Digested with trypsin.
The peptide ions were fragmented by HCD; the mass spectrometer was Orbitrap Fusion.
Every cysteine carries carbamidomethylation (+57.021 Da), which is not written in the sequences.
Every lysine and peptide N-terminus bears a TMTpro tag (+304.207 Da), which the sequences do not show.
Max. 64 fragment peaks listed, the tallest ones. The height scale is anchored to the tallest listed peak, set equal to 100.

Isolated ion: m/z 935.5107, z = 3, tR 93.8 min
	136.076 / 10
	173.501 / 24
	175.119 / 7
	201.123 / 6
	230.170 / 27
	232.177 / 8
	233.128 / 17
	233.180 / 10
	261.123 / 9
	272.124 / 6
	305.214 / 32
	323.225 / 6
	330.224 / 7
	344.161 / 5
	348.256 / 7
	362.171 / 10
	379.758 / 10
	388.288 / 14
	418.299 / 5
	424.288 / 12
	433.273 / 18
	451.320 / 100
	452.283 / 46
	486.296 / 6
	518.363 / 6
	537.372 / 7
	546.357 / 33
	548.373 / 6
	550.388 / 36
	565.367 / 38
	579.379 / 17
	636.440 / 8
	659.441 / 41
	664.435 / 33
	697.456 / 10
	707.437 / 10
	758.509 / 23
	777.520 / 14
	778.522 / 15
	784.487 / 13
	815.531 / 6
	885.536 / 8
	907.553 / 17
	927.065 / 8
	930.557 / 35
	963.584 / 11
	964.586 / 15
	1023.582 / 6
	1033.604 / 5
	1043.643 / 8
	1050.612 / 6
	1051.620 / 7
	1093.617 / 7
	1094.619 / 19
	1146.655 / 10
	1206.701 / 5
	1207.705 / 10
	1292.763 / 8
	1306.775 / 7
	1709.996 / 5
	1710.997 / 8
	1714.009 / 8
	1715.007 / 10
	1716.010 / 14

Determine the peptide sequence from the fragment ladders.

For precursor m/z 935.5107 and charge 3+: neutral mass 2803.510 Da.

y ladder (C-terminus first), start = water + proton (19.018):
y1 451.320: +432.302 = K(+304.21)
y2 550.388: +99.068 = V
y3 697.456: +147.068 = F
y4 784.487: +87.031 = S
y5 885.536: +101.049 = T
Subtract the last y ion from the whole peptide (MH+): 1918.98 = a stretch of undetermined residues

b ions in order from the N-terminus, measured from a proton (1.007):
b1 433.273: +432.266 = Q with the terminal +304.21
b2 546.357: +113.084 = L/I
b3 659.441: +113.084 = L/I
b4 758.509: +99.068 = V
b5 815.531: +57.022 = G
b6 930.557: +115.026 = D
b7 1043.643: +113.086 = L/I

The complement of y 885.536 lies 876.35 from b 1043.643: a stretch of undetermined residues

So far the sequence reads QLLVGDL[876.35]TSFVK, with masses in place of the unread parts. L stands for leucine or isoleucine, which have the same mass.

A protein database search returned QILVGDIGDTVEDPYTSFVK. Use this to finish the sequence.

876.35 Da is GDTVEDPY, whose residues add up to 876.350.
Total: 2803.514 Da calculated, 2803.510 Da from the precursor.

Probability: 0.99
Peak identities:
m/z 136.076: Imm-Y
m/z 272.124: int. VGD
m/z 305.214: intact tag
m/z 344.161: int. PYT-H2O
m/z 362.171: int. PYT
m/z 433.273: b1
m/z 451.320: y1
m/z 518.363: a2
m/z 546.357: b2
m/z 550.388: y2
m/z 659.441: b3
m/z 697.456: y3
m/z 758.509: b4
m/z 784.487: y4
m/z 815.531: b5
m/z 885.536: y5
m/z 930.557: b6
m/z 1043.643: b7